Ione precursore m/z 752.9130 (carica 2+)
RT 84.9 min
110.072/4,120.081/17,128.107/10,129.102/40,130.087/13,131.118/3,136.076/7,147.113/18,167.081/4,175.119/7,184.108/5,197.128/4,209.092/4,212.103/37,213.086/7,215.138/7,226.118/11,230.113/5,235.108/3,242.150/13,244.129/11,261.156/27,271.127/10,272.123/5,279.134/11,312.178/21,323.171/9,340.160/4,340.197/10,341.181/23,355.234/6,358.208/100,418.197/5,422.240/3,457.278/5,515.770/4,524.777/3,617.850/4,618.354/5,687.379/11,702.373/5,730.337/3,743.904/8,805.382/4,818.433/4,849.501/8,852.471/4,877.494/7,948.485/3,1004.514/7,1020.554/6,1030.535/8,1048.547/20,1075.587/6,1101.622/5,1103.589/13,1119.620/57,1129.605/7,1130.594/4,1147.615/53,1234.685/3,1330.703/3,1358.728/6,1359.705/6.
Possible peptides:
1. [+42.0106]-LDFLRPYTVPNK	probable, 85%
Modified residues: acetylation on the N-terminus
Chemical formula: C71H109N17O19
Theoretical neutral mass: 1503.8086 Da
Intensity explained: 72%
Bond coverage: 7 of 11
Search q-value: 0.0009
Peak assignments: 147.113 y1, 261.156 y2, 358.208 y3, 457.278 y4, 818.433 y7, 1234.685 y10, 617.850 y10 2+, 271.127 b2, 418.197 b3, 687.379 b5, 1048.547 b8, 524.777 b8 2+, 1147.615 b9, 129.102 y1-H2O, 130.087 y1-NH3, 244.129 y2-NH3, 340.197 y3-H2O, 341.181 y3-NH3, 1030.535 b8-H2O, 515.770 b8-H2O 2+, 1129.605 b9-H2O, 1130.594 b9-NH3, 128.107 a1, 1020.554 a8, 1119.620 a9, 743.904 precursor-H2O 2+, 184.108 int(PN-CO), 197.128 int(VP), 212.103 int(PN), 120.081 imm F, 136.076 imm Y, 618.354 y10 2+ isotope

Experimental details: The sample was prepared from Homo sapiens. Sample conditions: strain: HCT116; material: cells; genotype: PSMD6-EGFP-3xFLAG knock-in (homozygous); treatment: formaldehyde cross-linking 0.2%; extract: anti-FLAG pull-down, FLAG peptide elution. Digestion was done with trypsin. Data were collected with HCD fragmentation on Q Exactive.